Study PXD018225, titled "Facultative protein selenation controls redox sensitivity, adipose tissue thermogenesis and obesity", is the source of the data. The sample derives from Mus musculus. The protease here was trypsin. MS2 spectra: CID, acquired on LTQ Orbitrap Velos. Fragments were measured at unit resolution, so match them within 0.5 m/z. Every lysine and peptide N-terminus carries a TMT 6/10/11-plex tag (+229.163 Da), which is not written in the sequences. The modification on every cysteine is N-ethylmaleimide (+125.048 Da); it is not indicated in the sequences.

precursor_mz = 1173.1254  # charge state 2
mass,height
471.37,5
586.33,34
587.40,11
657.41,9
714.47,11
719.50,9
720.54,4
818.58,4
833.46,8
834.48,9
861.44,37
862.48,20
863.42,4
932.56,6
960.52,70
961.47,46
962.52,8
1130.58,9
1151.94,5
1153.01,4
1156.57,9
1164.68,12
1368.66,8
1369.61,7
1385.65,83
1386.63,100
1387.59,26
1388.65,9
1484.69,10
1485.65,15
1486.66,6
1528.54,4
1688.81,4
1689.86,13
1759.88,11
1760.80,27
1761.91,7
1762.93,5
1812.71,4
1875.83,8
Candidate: AAVDAGFVPND[-18.0106]MQVGQTGK [likely]
Labelled peaks: 471.37 is b(3), 586.33 is b(4), 587.40 is b(4) 13C, 657.41 is b(5), 714.47 is b(6), 719.50 is y(5), 720.54 is y(5) 13C, 818.58 is y(6), 833.46 is a(7), 861.44 is b(7), 862.48 is b(7) 13C, 932.56 is a(8), 960.52 is b(8), 961.47 is b(8) 13C, 1156.57 is y(9)-H2O, 1368.66 is y(11)-NH3, 1369.61 is y(11)-NH3 13C, 1385.65 is y(11), 1484.69 is y(12), 1688.81 is y(14), 1759.88 is y(15)